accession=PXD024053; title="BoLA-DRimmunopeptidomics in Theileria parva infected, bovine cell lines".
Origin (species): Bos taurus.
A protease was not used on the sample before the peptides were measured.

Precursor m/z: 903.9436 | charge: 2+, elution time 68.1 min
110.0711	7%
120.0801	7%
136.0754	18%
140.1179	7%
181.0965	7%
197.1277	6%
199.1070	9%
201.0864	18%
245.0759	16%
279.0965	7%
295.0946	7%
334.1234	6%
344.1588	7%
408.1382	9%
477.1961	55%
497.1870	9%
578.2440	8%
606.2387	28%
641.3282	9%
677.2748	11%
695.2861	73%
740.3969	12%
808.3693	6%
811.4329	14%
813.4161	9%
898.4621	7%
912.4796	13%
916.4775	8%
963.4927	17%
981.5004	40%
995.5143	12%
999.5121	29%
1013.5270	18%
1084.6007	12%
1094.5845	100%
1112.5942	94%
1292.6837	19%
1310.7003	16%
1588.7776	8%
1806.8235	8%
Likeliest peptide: VPPPYSVATSLPTYDEA - 99%
PTMs: none
Formula: C83H123N17O28
Precursor error: +0.2 ppm
Species: Bos taurus
Neutral mass: 1805.873 Da
Order not fixed by the main ion series: V1-P2, P3-S6, P12-T13, E16-A17
Peak labels: {"y3": 334.1234, "y4": 497.1870, "y6": 695.2861, "y7": 808.3693, "b2": 197.1277, "b6": 641.3282, "b7": 740.3969, "b8": 811.4329, "b9": 912.4796, "b10": 999.5121, "b11": 1112.5942, "b13": 1310.7003, "b15": 1588.7776, "y2-H2O": 201.0864, "y6-H2O": 677.2748, "b10-H2O": 981.5004, "b11-H2O": 1094.5845, "b13-H2O": 1292.6837, "a11": 1084.6007, "internal PT-H2O": 181.0965, "internal PT": 199.1070, "internal DE": 245.0759, "internal YD": 279.0965, "internal YDE": 408.1382, "internal PTYD": 477.1961, "internal PTYDE": 606.2387, "imm Y": 136.0754}